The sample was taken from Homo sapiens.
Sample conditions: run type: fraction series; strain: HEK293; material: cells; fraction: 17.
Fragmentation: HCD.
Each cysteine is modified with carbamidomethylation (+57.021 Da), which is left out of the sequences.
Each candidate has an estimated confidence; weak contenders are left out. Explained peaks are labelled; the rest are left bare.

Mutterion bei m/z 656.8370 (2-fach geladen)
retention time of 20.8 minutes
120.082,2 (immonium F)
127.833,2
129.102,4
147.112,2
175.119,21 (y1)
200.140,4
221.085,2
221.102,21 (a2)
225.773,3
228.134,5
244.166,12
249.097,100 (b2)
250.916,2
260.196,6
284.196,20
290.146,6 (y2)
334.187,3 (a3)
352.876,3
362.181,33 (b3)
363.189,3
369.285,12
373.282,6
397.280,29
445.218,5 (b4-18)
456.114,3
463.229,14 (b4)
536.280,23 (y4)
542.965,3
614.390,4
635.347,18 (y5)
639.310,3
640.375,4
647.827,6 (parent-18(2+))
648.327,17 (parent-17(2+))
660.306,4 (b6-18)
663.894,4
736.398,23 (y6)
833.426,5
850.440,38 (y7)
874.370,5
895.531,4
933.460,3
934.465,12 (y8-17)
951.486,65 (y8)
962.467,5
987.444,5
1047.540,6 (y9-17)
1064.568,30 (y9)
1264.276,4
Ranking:
#1 (-17.03)-QHLTNTVFVDR (confidence 99%)
Elemental formula: C58H89N17O18
Cleavages seen: 8 of 10
Protein match: Serine/arginine-rich splicing factor 11 (SRSF11, Q05519)
Residues: 93-103
Species: Homo sapiens
Residues whose order the peaks leave open: Q1-H2, F8-V9